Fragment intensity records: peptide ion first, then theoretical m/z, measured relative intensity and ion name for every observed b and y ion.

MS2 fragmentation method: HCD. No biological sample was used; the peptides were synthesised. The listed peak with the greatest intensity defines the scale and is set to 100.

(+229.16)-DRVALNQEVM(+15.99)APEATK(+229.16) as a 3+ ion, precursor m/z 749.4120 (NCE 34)
251.153, 4 b2²⁺ / 336.206, 2 b4²⁺ / 345.197, 8 b1
376.276, 29 y1 / 387.732, 53 y5²⁺ / 392.748, 2 b5²⁺
423.250, 7 y6²⁺ / 449.769, 8 b6²⁺ / 477.323, 30 y2
496.768, 1 y7²⁺ / 501.298, 3 b2 / 513.798, 17 b7²⁺
548.361, 45 y3 / 578.320, 100 b8²⁺ / 627.854, 59 b9²⁺
671.404, 2 b4 / 677.403, 20 y4 / 701.372, 40 b10²⁺
736.890, 13 b11²⁺ / 774.456, 85 y5 / 784.488, 2 b5
845.493, 17 y6 / 849.938, 1 b13²⁺ / 898.531, 3 b6
992.528, 4 y7 / 1026.589, 2 b7 / 1155.632, 7 b8
1254.700, 2 b9

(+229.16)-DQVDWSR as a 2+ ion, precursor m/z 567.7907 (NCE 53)
175.119, 100 y1 / 262.151, 20 y2 / 345.197, 100 b1
448.230, 54 y3 / 473.256, 78 b2 / 563.257, 4 y4
572.324, 10 b3 / 662.326, 2 y5 / 687.351, 31 b4
790.384, 3 y6

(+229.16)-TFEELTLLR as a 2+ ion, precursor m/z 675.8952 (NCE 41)
175.119, 100 y1 / 288.203, 11 y2 / 331.218, 26 b1
401.287, 8 y3 / 478.286, 17 b2 / 502.335, 7 y4
607.329, 38 b3 / 615.419, 23 y5 / 736.371, 78 b4
744.461, 16 y6 / 849.456, 35 b5 / 873.504, 7 y7
950.503, 27 b6 / 1020.572, 14 y8 / 1063.587, 4 b7

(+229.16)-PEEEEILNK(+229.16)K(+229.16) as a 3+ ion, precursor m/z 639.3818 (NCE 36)
367.270, 11 y2²⁺ / 376.276, 100 y1 / 424.292, 29 y3²⁺
456.266, 40 b2 / 480.834, 31 y4²⁺ / 537.376, 40 y5²⁺
585.308, 27 b3 / 601.897, 26 y6²⁺ / 666.419, 27 y7²⁺
714.351, 27 b4 / 730.940, 29 y8²⁺ / 733.534, 13 y2
770.935, 21 b9²⁺ / 795.461, 12 y9²⁺ / 843.393, 43 b5
847.577, 28 y3 / 956.477, 20 b6 / 960.661, 17 y4
1069.562, 7 b7 / 1073.745, 7 y5 / 1202.787, 4 y6

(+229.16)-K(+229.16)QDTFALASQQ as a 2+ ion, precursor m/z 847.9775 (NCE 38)
147.076, 9 y1 / 275.135, 3 y2 / 362.167, 2 y3
539.818, 42 b5²⁺ / 575.337, 100 b6²⁺ / 587.428, 6 b1
631.879, 53 b7²⁺ / 667.398, 28 b8²⁺ / 710.914, 8 b9²⁺
715.487, 3 b2 / 774.943, 3 b10²⁺ / 830.514, 13 b3
931.561, 4 b4 / 1078.630, 10 b5 / 1149.667, 14 b6
1262.751, 7 b7 / 1333.788, 3 b8

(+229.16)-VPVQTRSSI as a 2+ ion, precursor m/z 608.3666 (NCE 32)
132.102, 1 y1 / 219.134, 3 y2 / 306.166, 1 y3
329.239, 100 b1 / 444.251, 4 y8²⁺ / 455.787, 13 b6²⁺
499.303, 3 b7²⁺ / 525.360, 5 b3 / 542.819, 5 b8²⁺
563.315, 2 y5 / 653.418, 8 b4 / 691.373, 3 y6
754.466, 2 b5 / 790.442, 2 y7 / 887.495, 73 y8